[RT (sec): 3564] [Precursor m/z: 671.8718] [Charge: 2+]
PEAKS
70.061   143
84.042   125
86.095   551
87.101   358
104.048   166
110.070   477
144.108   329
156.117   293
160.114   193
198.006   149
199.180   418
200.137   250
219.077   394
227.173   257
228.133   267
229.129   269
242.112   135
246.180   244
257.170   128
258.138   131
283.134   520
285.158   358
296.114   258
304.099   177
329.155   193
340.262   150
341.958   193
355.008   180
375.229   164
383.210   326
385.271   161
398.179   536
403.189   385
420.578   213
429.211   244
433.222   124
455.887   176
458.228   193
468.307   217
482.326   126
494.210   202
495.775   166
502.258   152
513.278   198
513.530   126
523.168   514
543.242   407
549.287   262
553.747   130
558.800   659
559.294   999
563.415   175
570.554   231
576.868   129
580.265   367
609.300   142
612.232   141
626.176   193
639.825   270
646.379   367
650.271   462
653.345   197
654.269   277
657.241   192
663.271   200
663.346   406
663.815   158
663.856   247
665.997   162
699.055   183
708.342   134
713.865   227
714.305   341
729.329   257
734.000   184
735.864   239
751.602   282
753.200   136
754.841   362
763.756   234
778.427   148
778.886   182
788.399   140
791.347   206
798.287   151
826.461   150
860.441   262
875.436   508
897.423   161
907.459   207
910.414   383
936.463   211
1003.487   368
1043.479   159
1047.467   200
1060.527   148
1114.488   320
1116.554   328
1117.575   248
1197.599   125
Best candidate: LLLQDTFHEVK
P(correct): 90%
Modifications: none
Monoisotopic mass: 1341.7293 Da
Intensity explained: 17%
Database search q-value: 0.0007
From protein: GBF-interacting protein 1 N-terminal domain-containing protein (L484_004857, W9QMQ8)
Location: 51-61
Order taken from the database: D5-H8, V10-K11
Ion assignments: imm(L/I) 86.10 | imm(H) 110.07 | a2 199.18 | b2 227.17 | y2 246.18 | b3 340.26 | y3 375.23 | y7-H2O++ 429.21 | b9++ 549.29 | precursor-NH3++ 663.35 | y7 875.44 | y8 1003.49 | y9 1116.55

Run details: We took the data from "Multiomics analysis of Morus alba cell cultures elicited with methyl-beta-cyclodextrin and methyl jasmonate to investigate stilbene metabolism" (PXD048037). The sample was prepared from Morus alba. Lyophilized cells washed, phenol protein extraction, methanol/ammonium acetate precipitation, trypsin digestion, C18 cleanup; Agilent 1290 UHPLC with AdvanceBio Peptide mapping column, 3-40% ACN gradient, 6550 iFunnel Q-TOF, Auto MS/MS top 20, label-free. Experimental condition: material: suspension culture cells; extract: total protein, phenol extraction, tryptic digest. Digestion: trypsin. Acquired on 6550 iFunnel Q-TOF LC/MS with CID.